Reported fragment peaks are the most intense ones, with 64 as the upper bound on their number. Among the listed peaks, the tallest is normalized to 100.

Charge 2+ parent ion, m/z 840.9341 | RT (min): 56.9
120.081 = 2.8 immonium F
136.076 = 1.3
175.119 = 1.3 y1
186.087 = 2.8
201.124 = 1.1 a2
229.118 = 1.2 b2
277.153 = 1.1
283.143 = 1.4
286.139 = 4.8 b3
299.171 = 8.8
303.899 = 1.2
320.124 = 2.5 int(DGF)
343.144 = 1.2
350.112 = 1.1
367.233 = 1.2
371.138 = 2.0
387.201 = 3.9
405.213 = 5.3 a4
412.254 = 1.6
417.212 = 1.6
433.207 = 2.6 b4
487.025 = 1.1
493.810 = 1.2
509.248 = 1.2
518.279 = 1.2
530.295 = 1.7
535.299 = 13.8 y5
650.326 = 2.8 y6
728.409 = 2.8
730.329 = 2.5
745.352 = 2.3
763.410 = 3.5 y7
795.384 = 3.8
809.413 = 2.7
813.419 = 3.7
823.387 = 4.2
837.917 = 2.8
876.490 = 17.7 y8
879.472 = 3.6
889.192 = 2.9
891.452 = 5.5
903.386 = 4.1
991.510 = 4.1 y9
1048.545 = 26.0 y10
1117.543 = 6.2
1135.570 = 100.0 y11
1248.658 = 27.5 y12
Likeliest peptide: LDGFISGDILDFGGVR
Assignment confidence: very strong, 99%
Matched intensity: 72%; Bond coverage: 11 of 15; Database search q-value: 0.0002; Protein: Peptidase A1 domain-containing protein (PPAR00522_LOCUS14634, A0A7S0V4E9); Protein positions: 136-151; Order taken from the database: L1-D2, F12-V15

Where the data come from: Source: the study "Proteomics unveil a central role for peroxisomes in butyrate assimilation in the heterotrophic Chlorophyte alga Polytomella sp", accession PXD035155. The sample is from Polytomella sp. SAG 198.80. Recorded for this sample: strain: SAG 198.80; material: cells; medium: HAP medium with acetate (1 gC/L); time: exponential growth phase. Proteins were proteolysed with trypsin. Tandem mass spectra were obtained on Q Exactive HF.